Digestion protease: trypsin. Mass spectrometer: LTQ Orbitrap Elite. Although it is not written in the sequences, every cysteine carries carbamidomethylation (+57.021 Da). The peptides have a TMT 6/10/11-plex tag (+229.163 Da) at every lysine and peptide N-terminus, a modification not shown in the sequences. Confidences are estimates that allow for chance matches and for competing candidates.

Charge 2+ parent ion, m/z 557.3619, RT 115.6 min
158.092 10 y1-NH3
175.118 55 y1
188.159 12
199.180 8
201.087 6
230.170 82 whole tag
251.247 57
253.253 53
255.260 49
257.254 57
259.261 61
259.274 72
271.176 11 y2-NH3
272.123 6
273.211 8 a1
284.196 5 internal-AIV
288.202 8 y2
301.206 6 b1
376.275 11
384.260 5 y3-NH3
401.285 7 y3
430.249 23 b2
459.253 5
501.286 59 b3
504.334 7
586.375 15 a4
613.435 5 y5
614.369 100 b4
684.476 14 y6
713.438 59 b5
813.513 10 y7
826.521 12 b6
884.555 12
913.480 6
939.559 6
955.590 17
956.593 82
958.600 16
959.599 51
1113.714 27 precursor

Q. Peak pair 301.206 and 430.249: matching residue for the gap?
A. A residue mass of 129.043, that of glutamate (E), matches the observed gap of 129.043.

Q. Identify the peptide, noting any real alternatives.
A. AEAIVLIR - 99%

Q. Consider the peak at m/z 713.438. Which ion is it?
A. Assignment for m/z 713.438: b5, i.e. the first 5 residues (AEAIV), charge 1+.

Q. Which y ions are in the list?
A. y1, y2, y3, y5, y6 and y7.